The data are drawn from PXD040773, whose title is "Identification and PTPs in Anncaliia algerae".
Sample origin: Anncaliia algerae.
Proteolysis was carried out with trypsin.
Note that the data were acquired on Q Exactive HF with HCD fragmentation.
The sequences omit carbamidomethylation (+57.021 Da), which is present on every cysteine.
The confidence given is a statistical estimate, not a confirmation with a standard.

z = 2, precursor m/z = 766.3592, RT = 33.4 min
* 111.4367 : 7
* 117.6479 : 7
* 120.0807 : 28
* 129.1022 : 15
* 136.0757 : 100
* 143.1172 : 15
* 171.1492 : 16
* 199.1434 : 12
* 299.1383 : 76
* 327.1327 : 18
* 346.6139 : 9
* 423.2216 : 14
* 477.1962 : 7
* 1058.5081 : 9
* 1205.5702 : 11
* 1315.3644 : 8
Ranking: {"YYFSNSSFLFEK": "fairly confident"}
Molecular formula: C75H98N14O21
Error: +0.5 ppm
Protein match: Nucleoporin Nup133/Nup155-like N-terminal domain-containing protein (H312_01983, A0A059F018)
Residues: 275-286
Precursor neutral mass: 1530.704 Da
Residues whose order the peaks leave open: S4-L9, F10-K12
Annotated peaks: 423.22: y3 | 1058.51: y9 | 1205.57: y10 | 327.13: b2 | 129.10: y1-H2O | 299.14: a2 | 120.08: Imm-F | 136.08: Imm-Y